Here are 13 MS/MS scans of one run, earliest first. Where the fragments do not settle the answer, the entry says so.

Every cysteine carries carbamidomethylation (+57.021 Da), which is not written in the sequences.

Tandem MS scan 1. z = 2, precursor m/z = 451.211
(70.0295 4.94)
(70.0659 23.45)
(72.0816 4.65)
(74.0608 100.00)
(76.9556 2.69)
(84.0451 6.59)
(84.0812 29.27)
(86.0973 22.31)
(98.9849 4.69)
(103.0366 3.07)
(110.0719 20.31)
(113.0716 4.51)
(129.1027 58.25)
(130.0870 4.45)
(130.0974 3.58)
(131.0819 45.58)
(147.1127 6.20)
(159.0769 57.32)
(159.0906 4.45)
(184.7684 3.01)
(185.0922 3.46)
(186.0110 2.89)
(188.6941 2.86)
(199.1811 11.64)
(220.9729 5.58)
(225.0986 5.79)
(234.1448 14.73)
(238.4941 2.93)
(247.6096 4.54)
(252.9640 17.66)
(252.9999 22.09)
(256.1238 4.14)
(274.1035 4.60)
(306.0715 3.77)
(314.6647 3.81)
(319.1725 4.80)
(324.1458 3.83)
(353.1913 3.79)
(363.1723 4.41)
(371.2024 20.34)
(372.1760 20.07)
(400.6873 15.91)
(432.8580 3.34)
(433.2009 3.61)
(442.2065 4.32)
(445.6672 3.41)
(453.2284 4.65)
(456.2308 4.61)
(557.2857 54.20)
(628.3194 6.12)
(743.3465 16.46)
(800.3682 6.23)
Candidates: {"TGN[Deamidated]AWHSK": "very strong, 99%"}
Matched intensity: 73% | Order taken from the database: none
Interpreted peaks:
74.0608 a1
84.0812 immonium K-NH3
110.0719 immonium H
129.1027 y1-H2O
130.0870 y1-NH3
131.0819 a2
147.1127 y1
159.0769 b2
159.0906 immonium W
225.0986 int. HS
234.1448 y2
274.1035 b3
314.6647 y5++
324.1458 int. WH
353.1913 y3-H2O
363.1723 y6-H2O++
371.2024 y3
372.1760 y6++
400.6873 y7++
442.2065 precursor-H2O++
557.2857 y4
628.3194 y5
743.3465 y6
800.3682 y7

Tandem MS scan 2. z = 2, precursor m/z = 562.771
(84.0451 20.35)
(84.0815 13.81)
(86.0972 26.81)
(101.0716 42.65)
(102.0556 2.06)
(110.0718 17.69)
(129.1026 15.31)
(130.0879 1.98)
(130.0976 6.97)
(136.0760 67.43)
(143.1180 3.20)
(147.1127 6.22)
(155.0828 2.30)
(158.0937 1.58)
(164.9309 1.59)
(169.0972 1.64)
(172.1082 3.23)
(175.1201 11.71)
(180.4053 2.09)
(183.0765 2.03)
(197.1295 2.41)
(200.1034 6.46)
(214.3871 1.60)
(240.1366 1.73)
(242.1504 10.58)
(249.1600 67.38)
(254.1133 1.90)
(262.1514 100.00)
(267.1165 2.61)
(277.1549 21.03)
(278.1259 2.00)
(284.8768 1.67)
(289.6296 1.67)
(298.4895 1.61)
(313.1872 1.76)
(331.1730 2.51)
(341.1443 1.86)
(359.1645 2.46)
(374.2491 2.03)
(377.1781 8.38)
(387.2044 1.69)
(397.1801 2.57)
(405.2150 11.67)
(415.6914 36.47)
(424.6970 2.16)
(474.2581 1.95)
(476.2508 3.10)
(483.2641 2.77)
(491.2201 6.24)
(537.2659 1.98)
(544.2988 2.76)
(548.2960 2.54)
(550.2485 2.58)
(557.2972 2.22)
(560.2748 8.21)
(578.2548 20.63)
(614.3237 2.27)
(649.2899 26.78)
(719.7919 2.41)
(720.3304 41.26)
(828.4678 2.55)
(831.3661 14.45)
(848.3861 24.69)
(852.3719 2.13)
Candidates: {"YLQAASNN[Deamidated]SR": "very strong, 98%"}
Matched intensity: 81% | Order taken from the database: Y1-L2
Interpreted peaks:
84.0451 immonium Q-NH3
86.0972 immonium L/I
101.0716 immonium Q
136.0760 immonium Y
158.0937 y1-NH3
172.1082 int. QA-CO
175.1201 y1
200.1034 int. QA
242.1504 int. LQ
249.1600 a2
262.1514 y2
277.1549 b2
289.6296 y5++
313.1872 int. LQA
359.1645 y3-H2O
377.1781 y3
387.2044 b3-H2O
405.2150 b3
415.6914 y8-H2O++
424.6970 y8++
476.2508 b4
491.2201 y4
578.2548 y5
649.2899 y6
720.3304 y7
831.3661 y8-NH3
848.3861 y8

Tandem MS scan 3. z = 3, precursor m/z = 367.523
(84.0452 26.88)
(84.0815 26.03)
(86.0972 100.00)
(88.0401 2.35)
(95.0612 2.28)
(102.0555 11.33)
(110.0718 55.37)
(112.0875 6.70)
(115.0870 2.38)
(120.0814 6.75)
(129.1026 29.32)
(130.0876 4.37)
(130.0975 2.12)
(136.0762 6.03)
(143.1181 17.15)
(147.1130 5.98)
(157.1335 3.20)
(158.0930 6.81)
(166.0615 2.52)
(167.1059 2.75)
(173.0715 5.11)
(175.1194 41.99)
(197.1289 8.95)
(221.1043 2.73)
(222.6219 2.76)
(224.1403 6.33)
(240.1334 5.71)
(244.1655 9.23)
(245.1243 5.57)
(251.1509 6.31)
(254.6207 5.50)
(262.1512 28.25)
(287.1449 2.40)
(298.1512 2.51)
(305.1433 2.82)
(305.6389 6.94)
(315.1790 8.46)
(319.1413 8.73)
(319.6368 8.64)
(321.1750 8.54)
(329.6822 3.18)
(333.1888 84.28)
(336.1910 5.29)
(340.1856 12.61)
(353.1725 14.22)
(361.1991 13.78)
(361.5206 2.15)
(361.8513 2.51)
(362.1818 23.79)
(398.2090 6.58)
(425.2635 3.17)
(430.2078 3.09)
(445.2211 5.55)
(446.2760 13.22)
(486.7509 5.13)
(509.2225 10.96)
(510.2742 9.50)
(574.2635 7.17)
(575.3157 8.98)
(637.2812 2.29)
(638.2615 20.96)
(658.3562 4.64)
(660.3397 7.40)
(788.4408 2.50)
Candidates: {"QLHM[Oxidation]ELASR": "very strong, 99%"}
Matched intensity: 69% | Order taken from the database: H3-M4
Interpreted peaks:
84.0452 immonium E-H2O
86.0972 immonium L/I
102.0555 immonium E
110.0718 immonium H
112.0875 immonium R-NH3
158.0930 y1-NH3
175.1194 y1
224.1403 b2-H2O
245.1243 y2-NH3
251.1509 int. LH
254.6207 b4-H2O++
262.1512 y2
315.1790 y3-H2O
319.1413 b5-H2O++
319.6368 b5-NH3++
333.1888 y3
361.1991 b3-H2O
361.5206 precursor-H2O+++
361.8513 precursor-NH3+++
362.1818 b3-NH3
398.2090 y7-CH4SO++
430.2078 y7++
446.2760 y4
486.7509 y8++
509.2225 b4-NH3
575.3157 y5
637.2812 b5-H2O
638.2615 b5-NH3
658.3562 y6-CH4SO

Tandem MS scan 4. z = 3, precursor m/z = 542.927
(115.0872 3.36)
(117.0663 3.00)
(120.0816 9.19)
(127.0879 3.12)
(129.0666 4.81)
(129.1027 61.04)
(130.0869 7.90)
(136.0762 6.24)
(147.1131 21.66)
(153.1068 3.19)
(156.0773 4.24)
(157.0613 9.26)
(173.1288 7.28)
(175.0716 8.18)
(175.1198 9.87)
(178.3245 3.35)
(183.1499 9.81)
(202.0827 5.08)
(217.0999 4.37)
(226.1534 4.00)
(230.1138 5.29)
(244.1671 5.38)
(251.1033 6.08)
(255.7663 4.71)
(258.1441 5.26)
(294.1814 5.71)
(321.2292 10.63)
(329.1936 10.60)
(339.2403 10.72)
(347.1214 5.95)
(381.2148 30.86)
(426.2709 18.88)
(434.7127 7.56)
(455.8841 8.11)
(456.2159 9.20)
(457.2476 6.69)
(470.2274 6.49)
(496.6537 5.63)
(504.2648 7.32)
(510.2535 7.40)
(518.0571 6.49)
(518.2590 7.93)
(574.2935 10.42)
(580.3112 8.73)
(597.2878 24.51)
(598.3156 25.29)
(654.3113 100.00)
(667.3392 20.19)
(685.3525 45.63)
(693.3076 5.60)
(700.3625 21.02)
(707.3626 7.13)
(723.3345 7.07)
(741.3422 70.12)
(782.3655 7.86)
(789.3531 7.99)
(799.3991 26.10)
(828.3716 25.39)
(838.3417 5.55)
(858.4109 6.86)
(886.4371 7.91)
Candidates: {"KPLSGN[Deamidated]SNSSGSESFK": "very strong, 99%"}
Matched intensity: 74% | Order taken from the database: K1-P2, G5-N6
Interpreted peaks:
120.0816 immonium F
129.1027 y1-H2O
130.0869 y1-NH3
147.1131 y1
157.0613 int. SS-H2O
175.0716 int. SS
202.0827 int. SN
226.1534 b2
258.1441 int. LSG
294.1814 y2
321.2292 b3-H2O
339.2403 b3
347.1214 int. SGN[Deamidated]S
381.2148 y3
426.2709 b4
434.7127 b9-H2O++
470.2274 int. PLSGN[Deamidated]
510.2535 y4
580.3112 b6-H2O
597.2878 y5
598.3156 b6
654.3113 y6
667.3392 b7-H2O
685.3525 b7
723.3345 y7-H2O
741.3422 y7
782.3655 b8-NH3
799.3991 b8
828.3716 y8
886.4371 b9

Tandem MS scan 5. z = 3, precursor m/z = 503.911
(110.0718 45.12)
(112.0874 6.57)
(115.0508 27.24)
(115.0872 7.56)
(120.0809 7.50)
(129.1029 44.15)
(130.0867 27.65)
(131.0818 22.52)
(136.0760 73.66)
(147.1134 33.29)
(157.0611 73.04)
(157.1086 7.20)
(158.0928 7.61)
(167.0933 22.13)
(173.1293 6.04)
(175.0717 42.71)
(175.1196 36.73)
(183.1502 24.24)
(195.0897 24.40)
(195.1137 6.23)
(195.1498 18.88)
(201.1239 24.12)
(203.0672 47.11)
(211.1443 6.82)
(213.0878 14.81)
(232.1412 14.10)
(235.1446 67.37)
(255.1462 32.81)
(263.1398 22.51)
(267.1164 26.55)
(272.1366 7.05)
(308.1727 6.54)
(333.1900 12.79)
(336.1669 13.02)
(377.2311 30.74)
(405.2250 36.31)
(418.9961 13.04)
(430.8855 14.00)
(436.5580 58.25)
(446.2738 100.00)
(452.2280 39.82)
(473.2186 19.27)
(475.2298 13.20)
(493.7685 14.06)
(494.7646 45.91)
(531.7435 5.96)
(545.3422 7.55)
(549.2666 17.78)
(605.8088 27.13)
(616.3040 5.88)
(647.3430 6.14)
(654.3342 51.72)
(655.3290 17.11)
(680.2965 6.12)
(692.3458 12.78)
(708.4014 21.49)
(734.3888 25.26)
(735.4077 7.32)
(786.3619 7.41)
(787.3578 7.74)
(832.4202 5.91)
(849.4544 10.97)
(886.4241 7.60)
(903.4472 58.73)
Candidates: {"SDPLGHPNSEETVK": "strong, 90%"}
Matched intensity: 36% | Order taken from the database: S1-D2, G5-H6, P7-N8, S9-V13
Interpreted peaks:
110.0718 immonium H
129.1029 y1-H2O
130.0867 y1-NH3
147.1134 y1
175.0717 a2
203.0672 b2
308.1727 int. LGH
405.2250 int. PLGH
436.5580 y12+++
452.2280 y8++
549.2666 y10++
605.8088 y11++
654.3342 y12++
692.3458 y6
886.4241 y8-NH3
903.4472 y8

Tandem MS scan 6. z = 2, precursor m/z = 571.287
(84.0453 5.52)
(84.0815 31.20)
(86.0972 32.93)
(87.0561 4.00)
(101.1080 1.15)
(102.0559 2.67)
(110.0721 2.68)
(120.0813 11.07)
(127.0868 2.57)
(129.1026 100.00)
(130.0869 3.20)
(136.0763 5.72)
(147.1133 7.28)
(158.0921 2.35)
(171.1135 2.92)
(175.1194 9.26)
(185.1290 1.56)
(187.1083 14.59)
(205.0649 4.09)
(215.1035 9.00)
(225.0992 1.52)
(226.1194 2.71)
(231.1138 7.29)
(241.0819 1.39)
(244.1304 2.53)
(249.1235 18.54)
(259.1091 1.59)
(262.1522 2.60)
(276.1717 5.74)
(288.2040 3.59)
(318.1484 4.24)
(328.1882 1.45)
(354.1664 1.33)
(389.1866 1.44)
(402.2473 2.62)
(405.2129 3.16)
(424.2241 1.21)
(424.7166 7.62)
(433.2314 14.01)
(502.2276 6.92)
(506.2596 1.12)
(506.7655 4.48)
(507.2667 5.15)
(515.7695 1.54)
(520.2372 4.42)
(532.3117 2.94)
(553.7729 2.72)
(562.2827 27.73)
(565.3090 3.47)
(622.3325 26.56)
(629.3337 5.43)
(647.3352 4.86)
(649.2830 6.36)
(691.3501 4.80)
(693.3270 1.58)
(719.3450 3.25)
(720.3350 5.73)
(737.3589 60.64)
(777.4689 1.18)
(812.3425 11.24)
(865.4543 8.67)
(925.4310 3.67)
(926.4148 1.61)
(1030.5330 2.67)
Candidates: {"EFKN[Deamidated]GYNLR": "very strong, 99%"}
Matched intensity: 58% | Order taken from the database: none
Interpreted peaks:
84.0453 immonium E-H2O
84.0815 immonium K-NH3
86.0972 immonium L/I
87.0561 immonium N
101.1080 immonium K
102.0559 a1
120.0813 immonium F
136.0763 immonium Y
158.0921 y1-NH3
175.1194 y1
244.1304 int. KN[Deamidated]
249.1235 a2
259.1091 b2-H2O
276.1717 int. FK
288.2040 y2
402.2473 y3
405.2129 b3
424.7166 y7-NH3++
433.2314 y7++
502.2276 b4-H2O
506.7655 y8++
507.2667 y8++ M+1
520.2372 b4
562.2827 precursor-H2O++
565.3090 y4
622.3325 y5
720.3350 y6-NH3
737.3589 y6
865.4543 y7

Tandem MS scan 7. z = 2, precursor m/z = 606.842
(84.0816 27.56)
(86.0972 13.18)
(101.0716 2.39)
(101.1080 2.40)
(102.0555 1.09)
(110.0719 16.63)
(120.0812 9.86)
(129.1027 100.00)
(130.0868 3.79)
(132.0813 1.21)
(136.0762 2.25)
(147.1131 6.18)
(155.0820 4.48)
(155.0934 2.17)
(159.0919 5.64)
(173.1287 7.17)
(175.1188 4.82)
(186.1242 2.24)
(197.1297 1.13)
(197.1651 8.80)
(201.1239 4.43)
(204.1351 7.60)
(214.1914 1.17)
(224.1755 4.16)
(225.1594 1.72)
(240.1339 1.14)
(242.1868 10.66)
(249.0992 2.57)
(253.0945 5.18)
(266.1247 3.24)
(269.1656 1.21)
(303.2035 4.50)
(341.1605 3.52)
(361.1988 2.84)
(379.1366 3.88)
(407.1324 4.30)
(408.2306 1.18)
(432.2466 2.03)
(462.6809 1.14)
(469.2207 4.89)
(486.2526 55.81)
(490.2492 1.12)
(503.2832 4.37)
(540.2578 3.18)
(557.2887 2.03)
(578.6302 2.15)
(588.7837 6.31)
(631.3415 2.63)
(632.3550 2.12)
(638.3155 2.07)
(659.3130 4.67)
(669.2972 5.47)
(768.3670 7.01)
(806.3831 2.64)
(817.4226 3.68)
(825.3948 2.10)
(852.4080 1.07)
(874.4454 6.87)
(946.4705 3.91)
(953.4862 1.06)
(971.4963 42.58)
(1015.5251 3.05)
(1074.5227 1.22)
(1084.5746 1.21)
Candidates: {"KIPGWQAEVGK": "very strong, 99%"}
Matched intensity: 72% | Order taken from the database: none
Interpreted peaks:
84.0816 immonium K-NH3
86.0972 immonium L/I
101.0716 immonium Q
101.1080 a1
102.0555 immonium E
129.1027 y1-H2O
130.0868 y1-NH3
147.1131 y1
159.0919 immonium W
186.1242 y2-H2O
204.1351 y2
214.1914 a2
224.1755 b2-H2O
225.1594 b2-NH3
242.1868 b2
303.2035 y3
341.1605 int. PGW
432.2466 y4
469.2207 int. PGWQ
486.2526 y9++
503.2832 y5
540.2578 int. PGWQA
631.3415 y6
669.2972 int. PGWQAE
817.4226 y7
874.4454 y8
953.4862 y9-H2O
971.4963 y9
1084.5746 y10

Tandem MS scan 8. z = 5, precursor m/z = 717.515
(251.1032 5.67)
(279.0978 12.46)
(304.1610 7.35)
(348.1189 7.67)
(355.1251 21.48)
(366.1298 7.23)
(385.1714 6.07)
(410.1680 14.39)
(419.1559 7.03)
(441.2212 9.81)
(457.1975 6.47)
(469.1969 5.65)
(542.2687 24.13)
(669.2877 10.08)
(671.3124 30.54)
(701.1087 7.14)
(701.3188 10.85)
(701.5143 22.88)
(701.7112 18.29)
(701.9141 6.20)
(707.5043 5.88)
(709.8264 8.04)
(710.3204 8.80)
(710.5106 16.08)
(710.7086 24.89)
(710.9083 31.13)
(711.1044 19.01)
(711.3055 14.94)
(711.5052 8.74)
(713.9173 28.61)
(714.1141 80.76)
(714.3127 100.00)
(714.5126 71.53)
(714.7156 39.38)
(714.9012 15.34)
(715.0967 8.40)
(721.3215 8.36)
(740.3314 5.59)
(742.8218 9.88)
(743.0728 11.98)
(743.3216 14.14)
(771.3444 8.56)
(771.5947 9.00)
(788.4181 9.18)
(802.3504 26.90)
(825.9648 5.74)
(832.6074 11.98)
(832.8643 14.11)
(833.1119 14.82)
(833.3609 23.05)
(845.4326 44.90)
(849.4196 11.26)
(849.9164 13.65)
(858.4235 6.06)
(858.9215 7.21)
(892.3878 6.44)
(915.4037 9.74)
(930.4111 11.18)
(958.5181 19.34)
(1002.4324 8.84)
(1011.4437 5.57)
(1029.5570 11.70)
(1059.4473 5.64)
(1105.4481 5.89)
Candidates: {"QQDMISHDELM[Oxidation]VHEETVKNDEEQMETHER": "weak, 50%", "QQDM[Oxidation]ISHDELMVHEETVKNDEEQMETHER": "very weak, 35%"}
Interpreted peaks under the best match:
304.1610 y2
355.1251 b3-NH3
441.2212 y3
457.1975 y7-NH3++
469.1969 b8-H2O++
542.2687 y4
671.3124 y5
713.9173 precursor-H2O^5
714.1141 precursor-NH3^5
714.3127 y17+++
802.3504 y6
915.4037 y22+++
930.4111 y7
1002.4324 y16++
1011.4437 b17-NH3++
1059.4473 y8

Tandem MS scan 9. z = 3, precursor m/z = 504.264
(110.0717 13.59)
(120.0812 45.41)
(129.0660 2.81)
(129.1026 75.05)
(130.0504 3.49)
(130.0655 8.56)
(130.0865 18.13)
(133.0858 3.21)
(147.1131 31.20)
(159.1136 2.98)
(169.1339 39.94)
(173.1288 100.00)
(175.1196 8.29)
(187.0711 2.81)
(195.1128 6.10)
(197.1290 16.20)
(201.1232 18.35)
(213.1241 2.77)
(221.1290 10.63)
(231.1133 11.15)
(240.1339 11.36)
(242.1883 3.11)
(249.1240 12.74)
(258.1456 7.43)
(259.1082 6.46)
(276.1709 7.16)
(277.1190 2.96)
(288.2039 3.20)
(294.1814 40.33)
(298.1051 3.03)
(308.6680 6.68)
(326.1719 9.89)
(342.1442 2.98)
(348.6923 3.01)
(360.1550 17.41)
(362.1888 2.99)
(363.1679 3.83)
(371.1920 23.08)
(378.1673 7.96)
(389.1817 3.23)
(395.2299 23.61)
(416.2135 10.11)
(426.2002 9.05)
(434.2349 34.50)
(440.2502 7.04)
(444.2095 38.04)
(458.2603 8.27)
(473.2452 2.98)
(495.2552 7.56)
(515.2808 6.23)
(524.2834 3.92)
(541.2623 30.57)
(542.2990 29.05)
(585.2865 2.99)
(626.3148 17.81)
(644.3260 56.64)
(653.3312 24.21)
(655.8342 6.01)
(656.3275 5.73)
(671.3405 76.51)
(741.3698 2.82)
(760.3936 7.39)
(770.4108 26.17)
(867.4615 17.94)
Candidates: {"SLKEGEPVEFTFK": "very strong, 99%"}
Matched intensity: 84% | Order taken from the database: S1-L2, K3-E4
Interpreted peaks:
120.0812 immonium F
129.1026 y1-H2O
130.0865 y1-NH3
147.1131 y1
169.1339 int. PV-CO
173.1288 a2
187.0711 int. EG
197.1290 int. PV
201.1232 b2
221.1290 int. FT-CO
231.1133 int. FT-H2O
242.1883 int. LK
249.1240 int. FT
258.1456 b5++
259.1082 int. EF-H2O
276.1709 y2-H2O
277.1190 int. EF
294.1814 y2
326.1719 int. EPV
360.1550 int. EFT-H2O
362.1888 b7-H2O++
371.1920 b7++
378.1673 int. EFT
395.2299 y3
434.2349 y7++
440.2502 b4-H2O
444.2095 int. KEGE
458.2603 b4
515.2808 b5
524.2834 y4-H2O
542.2990 y4
626.3148 b6-H2O
644.3260 b6
653.3312 y5-H2O
655.8342 y11++
671.3405 y5
741.3698 b7
770.4108 y6
867.4615 y7

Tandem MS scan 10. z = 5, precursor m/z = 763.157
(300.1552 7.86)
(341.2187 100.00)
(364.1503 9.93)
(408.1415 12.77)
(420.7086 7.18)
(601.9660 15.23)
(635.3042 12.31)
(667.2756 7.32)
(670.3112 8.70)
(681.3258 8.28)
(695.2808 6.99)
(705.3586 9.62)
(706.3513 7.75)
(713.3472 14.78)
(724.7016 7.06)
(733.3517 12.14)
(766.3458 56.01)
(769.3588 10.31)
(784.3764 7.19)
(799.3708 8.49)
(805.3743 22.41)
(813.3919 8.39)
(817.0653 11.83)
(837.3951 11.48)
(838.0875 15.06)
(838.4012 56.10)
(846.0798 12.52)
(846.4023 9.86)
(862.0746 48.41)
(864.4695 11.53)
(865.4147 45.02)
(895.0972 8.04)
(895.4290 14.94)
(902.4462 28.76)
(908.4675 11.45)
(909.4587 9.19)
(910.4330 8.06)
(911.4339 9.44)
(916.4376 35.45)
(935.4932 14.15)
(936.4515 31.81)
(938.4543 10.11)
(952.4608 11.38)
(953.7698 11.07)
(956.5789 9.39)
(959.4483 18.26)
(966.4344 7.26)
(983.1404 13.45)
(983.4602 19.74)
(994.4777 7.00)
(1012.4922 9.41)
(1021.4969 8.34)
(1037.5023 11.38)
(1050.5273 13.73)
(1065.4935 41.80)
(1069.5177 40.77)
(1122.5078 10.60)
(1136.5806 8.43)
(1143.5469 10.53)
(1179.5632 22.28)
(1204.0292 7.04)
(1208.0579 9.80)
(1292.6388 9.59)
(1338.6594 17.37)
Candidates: {"VKDEYMVAEYAVEM[Oxidation]PHSSVGGSHLEDASGEIHPPK": "strong, 90%"}
Matched intensity: 61% | Order taken from the database: V1-Y5, E13-M14, P15-H16, S17-H23, S28-H32, P33-K35
Interpreted peaks:
300.1552 int. VAE
341.2187 y3
364.1503 int. AEY
408.1415 int. DEY
635.3042 b5
706.3513 y13-H2O++
713.3472 y21+++
766.3458 b6
805.3743 y23+++
838.4012 y24+++
862.0746 y25+++
864.4695 y8
865.4147 b7
916.4376 y26+++
935.4932 y9
936.4515 b8
952.4608 y19++
959.4483 y27+++
1037.5023 a9
1050.5273 y10
1065.4935 b9
1069.5177 y21++
1179.5632 y11
1292.6388 y12

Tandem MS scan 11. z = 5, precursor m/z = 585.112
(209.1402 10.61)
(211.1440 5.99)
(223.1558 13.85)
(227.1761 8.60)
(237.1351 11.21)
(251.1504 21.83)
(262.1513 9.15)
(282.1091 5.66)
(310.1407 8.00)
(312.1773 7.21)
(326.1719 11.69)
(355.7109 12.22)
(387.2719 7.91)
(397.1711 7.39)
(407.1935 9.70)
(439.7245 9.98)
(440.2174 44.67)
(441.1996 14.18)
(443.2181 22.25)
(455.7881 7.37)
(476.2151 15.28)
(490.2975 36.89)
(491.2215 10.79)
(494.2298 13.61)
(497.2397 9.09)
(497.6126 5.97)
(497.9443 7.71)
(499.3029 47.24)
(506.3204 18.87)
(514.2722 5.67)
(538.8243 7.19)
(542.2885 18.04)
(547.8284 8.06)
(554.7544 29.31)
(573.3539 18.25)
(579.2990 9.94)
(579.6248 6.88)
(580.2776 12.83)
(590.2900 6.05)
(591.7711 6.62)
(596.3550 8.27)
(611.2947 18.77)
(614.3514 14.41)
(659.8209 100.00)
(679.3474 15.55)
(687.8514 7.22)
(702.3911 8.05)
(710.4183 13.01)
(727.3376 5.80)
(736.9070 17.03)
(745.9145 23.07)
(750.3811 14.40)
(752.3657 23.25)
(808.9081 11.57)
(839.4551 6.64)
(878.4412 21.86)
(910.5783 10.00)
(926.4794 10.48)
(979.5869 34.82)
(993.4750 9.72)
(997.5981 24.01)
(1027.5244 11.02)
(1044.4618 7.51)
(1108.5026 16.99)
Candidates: {"HVIRPPPISPPPDSLPLDDGAAHVMHR": "very strong, 99%"}
Matched intensity: 69% | Order taken from the database: H1-V2, I3-R4, P5-I8, P12-D13, G20-A21, H26-R27
Interpreted peaks:
209.1402 a2
211.1440 int. PI
237.1351 b2
310.1407 int. PPD
312.1773 y2
326.1719 int. PLD
397.1711 int. PPDS
407.1935 int. PPPD
439.7245 y8++
440.2174 y12+++
441.1996 int. PLDD
443.2181 y3
455.7881 b8++
490.2975 b9-H2O++
497.2397 y9++
497.6126 b14+++
497.9443 b14+++ M+1
499.3029 b9++
506.3204 b4
538.8243 b10-H2O++
542.2885 y4
547.8284 b10++
554.7544 y10++
596.3550 b11++
611.2947 y11++
659.8209 y12++
679.3474 y5
702.3911 b13++
736.9070 b14-H2O++
745.9145 b14++
750.3811 y6
878.4412 y8
979.5869 b9-H2O
993.4750 y9
997.5981 b9
1108.5026 y10

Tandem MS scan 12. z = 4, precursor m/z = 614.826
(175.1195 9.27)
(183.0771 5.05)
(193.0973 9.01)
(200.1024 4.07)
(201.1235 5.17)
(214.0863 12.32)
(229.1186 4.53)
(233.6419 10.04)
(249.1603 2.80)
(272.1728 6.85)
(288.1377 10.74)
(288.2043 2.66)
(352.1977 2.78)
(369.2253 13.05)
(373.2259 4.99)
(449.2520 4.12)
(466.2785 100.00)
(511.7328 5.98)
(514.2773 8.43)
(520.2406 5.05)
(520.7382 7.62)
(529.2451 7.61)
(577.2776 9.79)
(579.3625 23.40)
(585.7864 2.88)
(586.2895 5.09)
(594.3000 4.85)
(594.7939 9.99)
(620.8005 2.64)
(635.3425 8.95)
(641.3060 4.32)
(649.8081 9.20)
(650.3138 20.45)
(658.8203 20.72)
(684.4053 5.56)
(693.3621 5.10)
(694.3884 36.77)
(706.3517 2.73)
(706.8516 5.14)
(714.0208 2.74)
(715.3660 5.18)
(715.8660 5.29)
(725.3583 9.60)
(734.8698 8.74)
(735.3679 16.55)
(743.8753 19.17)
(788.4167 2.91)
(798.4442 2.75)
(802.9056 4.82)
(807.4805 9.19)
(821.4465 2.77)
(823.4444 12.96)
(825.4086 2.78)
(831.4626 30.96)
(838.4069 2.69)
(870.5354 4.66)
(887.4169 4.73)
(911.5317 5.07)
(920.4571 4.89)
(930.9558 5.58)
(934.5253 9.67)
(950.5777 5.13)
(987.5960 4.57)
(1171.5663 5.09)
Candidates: {"QHEAQHGVTSLQLGYIDLPPPR": "very strong, 99%"}
Matched intensity: 60% | Order taken from the database: Q1-V8, T9-L11
Interpreted peaks:
175.1195 y1
200.1024 int. AQ
201.1235 int. VT
229.1186 int. ID
233.6419 y4++
272.1728 y2
352.1977 y3-NH3
369.2253 y3
449.2520 y4-NH3
466.2785 y4
529.2451 b10-H2O++
579.3625 y5
585.7864 b11-H2O++
594.7939 b11++
650.3138 b12-NH3++
658.8203 b12++
694.3884 y6
706.8516 b13-NH3++
715.3660 b13++
715.8660 b13++ M+1
734.8698 b14-H2O++
735.3679 b14-NH3++
743.8753 b14++
807.4805 y7
825.4086 b15++
887.4169 b8
930.9558 b17-NH3++

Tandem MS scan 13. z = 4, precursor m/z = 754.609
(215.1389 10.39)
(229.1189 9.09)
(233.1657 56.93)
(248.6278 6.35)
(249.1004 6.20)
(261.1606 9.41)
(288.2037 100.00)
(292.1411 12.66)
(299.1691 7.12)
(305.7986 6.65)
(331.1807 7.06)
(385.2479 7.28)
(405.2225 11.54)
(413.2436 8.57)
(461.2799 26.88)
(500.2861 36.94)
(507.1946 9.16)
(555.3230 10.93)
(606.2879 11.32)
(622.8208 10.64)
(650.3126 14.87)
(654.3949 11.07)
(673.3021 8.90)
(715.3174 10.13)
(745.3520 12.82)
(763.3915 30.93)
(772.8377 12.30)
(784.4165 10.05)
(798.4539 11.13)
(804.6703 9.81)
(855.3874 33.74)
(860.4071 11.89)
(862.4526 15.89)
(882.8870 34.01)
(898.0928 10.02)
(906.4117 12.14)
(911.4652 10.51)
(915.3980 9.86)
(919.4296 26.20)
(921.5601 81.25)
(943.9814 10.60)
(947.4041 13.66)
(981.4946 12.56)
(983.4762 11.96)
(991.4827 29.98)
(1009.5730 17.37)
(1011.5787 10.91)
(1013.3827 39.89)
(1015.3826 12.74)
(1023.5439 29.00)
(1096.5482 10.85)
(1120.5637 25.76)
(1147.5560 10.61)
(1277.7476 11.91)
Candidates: {"FLPGHLGMGLVEGYDSMGYEM[Oxidation]SKPDLR": "strong, 90%"}
Matched intensity: 39% | Order taken from the database: F1-L2, P3-L10, G13-Y14, S16-M17, G18-Y19, M21-K23, P24-D25, L26-R27
Interpreted peaks:
233.1657 a2
261.1606 b2
288.2037 y2
292.1411 int. PGH
405.2225 int. LPGH
500.2861 y4
606.2879 y10++
715.3174 y12++
772.8377 y13++
862.4526 y7
882.8870 y15++
947.4041 y16++
991.4827 y8
1023.5439 b10

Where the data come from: Sample: Homo sapiens. Experimental condition: treatment: SP1 motif DNA; method: label-free. The proteins were cleaved with trypsin. MS2 fragmentation method: HCD.